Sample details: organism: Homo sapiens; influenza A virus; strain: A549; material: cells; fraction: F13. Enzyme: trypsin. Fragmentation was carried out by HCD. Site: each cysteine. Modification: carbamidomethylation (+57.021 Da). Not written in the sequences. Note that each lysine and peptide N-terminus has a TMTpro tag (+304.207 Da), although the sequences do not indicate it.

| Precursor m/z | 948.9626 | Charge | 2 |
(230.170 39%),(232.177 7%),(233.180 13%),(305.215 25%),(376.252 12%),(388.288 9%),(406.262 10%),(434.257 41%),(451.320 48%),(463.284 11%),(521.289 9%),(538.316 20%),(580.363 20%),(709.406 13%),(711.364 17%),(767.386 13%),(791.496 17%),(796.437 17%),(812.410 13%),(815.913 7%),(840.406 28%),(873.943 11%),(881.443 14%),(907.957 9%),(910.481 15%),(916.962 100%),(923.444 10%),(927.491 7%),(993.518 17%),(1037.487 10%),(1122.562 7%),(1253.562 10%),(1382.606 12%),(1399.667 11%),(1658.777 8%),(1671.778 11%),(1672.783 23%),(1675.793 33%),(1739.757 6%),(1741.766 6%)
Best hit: ESW(+3.99)EM(+15.99)NSEEK (90%)
Chemical formula: C67[13C]14H127N15[15N]4O30S
Precursor mass error: +2.0 ppm
Share of listed intensity explained: 61%
Bonds covered: 9 of 9
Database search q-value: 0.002
Order not shown by the fragments: none
Fragment assignments:
(230.170 39%) unknown,(232.177 7%) unknown,(233.180 13%) unknown,(305.215 25%) intact tag,(376.252 12%) unknown,(388.288 9%) unknown,(406.262 10%) a1+,(434.257 41%) b1+,(451.320 48%) y1+,(463.284 11%) unknown,(521.289 9%) b2+,(538.316 20%) unknown,(580.363 20%) y2+,(709.406 13%) y3+,(711.364 17%) b3+,(767.386 13%) unknown,(791.496 17%) unknown,(796.437 17%) y4+,(812.410 13%) a4+,(815.913 7%) unknown,(840.406 28%) b4+,(873.943 11%) unknown,(881.443 14%) unknown,(907.957 9%) unknown,(910.481 15%) y5+,(916.962 100%) p-CH4SO++,(923.444 10%) b5-CH4SO+,(927.491 7%) unknown,(993.518 17%) y6-CH4SO+,(1037.487 10%) b6-CH4SO+,(1122.562 7%) y7-CH4SO+,(1253.562 10%) b8-CH4SO+,(1382.606 12%) b9-CH4SO+,(1399.667 11%) y9-CH4SO+,(1658.777 8%) unknown,(1671.778 11%) unknown,(1672.783 23%) unknown,(1675.793 33%) unknown,(1739.757 6%) unknown,(1741.766 6%) unknown